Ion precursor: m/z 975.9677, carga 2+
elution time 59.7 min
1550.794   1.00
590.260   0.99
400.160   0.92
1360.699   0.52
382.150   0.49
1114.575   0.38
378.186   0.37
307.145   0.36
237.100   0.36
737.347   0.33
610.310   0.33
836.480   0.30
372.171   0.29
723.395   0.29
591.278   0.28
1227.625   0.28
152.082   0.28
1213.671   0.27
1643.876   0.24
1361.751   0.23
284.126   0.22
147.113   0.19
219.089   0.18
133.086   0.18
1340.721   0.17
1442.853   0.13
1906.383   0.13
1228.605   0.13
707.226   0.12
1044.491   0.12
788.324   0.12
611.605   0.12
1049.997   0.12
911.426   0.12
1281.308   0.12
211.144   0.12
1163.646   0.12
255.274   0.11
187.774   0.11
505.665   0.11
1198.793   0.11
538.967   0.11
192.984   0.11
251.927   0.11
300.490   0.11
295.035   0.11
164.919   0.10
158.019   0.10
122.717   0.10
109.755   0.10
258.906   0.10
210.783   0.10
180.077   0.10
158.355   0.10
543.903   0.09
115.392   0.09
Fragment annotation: 147.113: y1 | 307.145: y2 | 378.186: y3 | 590.260: y5 | 1550.794: y13 | 284.126: PDA internal
Possible sequences:
- [+43.0058]-HGYPLIIYDVFPDAC[+57.0215]K, probability 90%
Chemical formula: C91H131N21O25S | Calculated mass: 1949.9346 Da | Protein's organism: Homo sapiens

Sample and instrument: Sample origin: Homo sapiens. Digested with trypsin. Frag. method: HCD.